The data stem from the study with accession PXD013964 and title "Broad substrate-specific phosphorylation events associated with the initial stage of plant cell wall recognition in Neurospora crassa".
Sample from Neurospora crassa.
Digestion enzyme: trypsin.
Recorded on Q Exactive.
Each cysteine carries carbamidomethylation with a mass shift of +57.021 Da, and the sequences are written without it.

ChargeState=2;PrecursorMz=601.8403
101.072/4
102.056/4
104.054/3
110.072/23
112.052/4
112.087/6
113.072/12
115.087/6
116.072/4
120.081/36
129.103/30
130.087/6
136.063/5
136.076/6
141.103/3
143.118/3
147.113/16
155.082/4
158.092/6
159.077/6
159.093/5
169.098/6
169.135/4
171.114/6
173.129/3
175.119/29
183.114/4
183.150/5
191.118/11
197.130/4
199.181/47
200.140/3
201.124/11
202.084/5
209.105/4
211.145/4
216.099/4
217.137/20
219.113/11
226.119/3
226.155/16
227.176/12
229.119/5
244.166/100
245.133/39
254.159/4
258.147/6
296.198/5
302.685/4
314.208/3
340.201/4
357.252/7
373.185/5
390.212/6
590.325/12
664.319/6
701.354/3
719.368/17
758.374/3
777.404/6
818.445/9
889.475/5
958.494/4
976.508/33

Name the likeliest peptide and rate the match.
LISAVESISQR
Reliability: 99%

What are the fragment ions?
175.119 y1
390.212 y3
590.325 y5
719.368 y6
818.445 y7
889.475 y8
976.508 y9
227.176 b2
314.208 b3
158.092 y1-NH3
373.185 y3-NH3
701.354 y6-H2O
958.494 y9-H2O
296.198 b3-H2O
199.181 a2
258.147 int SAV
101.072 imm(Q)
102.056 imm(E)
112.087 imm(R-NH3)